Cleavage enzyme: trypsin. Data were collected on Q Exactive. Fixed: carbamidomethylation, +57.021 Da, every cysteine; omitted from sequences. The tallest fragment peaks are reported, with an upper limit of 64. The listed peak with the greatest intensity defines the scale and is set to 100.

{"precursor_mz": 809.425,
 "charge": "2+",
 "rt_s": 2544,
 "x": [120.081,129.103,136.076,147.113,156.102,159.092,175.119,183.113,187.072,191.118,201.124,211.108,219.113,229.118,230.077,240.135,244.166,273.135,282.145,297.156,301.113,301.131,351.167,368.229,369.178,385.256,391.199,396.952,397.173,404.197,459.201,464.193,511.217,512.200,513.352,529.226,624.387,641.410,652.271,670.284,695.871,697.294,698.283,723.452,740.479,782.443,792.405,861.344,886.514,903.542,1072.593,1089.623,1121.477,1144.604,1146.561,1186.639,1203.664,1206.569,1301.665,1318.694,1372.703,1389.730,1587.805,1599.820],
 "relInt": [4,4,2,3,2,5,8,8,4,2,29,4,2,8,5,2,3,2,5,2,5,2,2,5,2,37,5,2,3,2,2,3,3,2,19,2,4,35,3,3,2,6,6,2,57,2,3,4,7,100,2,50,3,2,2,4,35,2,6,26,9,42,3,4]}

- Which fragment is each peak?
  {"y1 +R": 175.119, "y3 +PI": 385.256, "y4 +K": 513.352, "y5 +Q": 641.410, "y6 +V": 740.479, "y7 +Y": 903.542, "y8 +W": 1089.623, "y9 +N": 1203.664, "y10 +D": 1318.694, "y11 +A": 1389.730, "b2 +EV": 229.118, "b5 +ADN": 529.226, "y3-NH3": 368.229, "y5-NH3": 624.387, "y6-NH3": 723.452, "y7-NH3": 886.514, "y8-NH3": 1072.593, "y9-NH3": 1186.639, "y10-NH3": 1301.665, "y11-NH3": 1372.703, "b2-H2O": 211.108, "b3-H2O": 282.145, "b4-H2O": 397.173, "b5-H2O": 511.217, "b5-NH3": 512.200, "b6-H2O": 697.294, "b6-NH3": 698.283, "b7-NH3": 861.344, "a2": 201.124, "int(AD)": 187.072, "int(DN)": 230.077, "int(NW-CO)": 273.135, "int(ADN)": 301.113, "int(NW)": 301.131, "int(YVQ)": 391.199, "int(NWY)": 464.193, "Y immonium": 136.076, "W immonium": 159.092}

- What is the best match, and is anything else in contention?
    EVADNWYVQKPIR (prob. 0.99)

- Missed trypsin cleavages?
  None present.

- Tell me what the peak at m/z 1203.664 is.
  m/z 1203.664: y9, the last 9 residues (NWYVQKPIR), charge 1+.

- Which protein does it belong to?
  Outer membrane protein assembly factor BamA (yaeT, A0A0B7GPX9, Treponema phagedenis), residues 21 to 33; the same sequence is also encoded elsewhere (other genes: 1).

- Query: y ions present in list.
  y1, y3, y4, y5, y6, y7, y8, y9, y10 and y11.